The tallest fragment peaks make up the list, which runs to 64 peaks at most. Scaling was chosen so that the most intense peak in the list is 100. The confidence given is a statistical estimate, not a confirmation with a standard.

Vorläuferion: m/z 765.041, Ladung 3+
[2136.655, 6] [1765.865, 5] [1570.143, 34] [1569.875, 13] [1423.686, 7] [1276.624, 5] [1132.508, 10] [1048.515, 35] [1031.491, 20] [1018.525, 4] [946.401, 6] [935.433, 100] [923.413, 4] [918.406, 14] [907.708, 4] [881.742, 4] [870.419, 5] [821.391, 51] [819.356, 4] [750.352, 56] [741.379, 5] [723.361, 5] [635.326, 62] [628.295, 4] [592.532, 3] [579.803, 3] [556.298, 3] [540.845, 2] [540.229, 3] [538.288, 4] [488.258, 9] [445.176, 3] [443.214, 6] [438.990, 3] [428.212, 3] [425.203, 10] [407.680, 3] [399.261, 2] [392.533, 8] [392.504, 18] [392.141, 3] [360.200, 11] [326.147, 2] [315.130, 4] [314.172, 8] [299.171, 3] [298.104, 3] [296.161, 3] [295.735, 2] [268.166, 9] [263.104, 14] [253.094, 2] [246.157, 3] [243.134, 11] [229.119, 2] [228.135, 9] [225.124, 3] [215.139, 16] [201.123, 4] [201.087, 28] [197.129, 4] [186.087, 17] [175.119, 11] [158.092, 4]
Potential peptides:
#1 ELAEINAEFDILNADFQNAR, secure
Modifications: none
Calculated monoisotopic mass: 2292.1022 Da
Backbone bonds with an ion: 17 of 19
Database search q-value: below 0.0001
Source protein: Paramyosin (A0A3Q0KEE5)
Position in protein: 54-73
Protein's organism: Schistosoma mansoni
Neutral mass: 2292.101 Da
What each peak is: 175.119 y1, 246.157 y2, 360.200 y3, 488.258 y4, 635.326 y5, 750.352 y6, 821.391 y7, 935.433 y8, 1048.515 y9, 1276.624 y11, 1423.686 y12, 243.134 b2, 314.172 b3, 443.214 b4, 556.298 b5, 741.379 b7, 870.419 b8, 1132.508 b10, 158.092 y1-NH3, 918.406 y8-NH3, 1031.491 y9-NH3, 225.124 b2-H2O, 296.161 b3-H2O, 425.203 b4-H2O, 538.288 b5-H2O, 723.361 b7-H2O, 215.139 a2, 186.087 int(NA), 201.087 int(AE), 201.123 int(DI-CO), 228.135 int(IN), 229.119 int(DI), 263.104 int(FD), 299.171 int(INA), 315.130 int(NAE), 428.212 int(AEIN)

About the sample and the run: Sampled organism(s): Schistosoma mansoni. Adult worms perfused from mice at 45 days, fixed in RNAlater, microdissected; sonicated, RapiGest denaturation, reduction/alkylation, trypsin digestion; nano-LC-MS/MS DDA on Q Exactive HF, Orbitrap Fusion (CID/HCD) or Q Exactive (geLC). Recorded for this sample: material: esophageal fragment; time: adult, 45 days after mouse infection. Digestion enzyme: trypsin.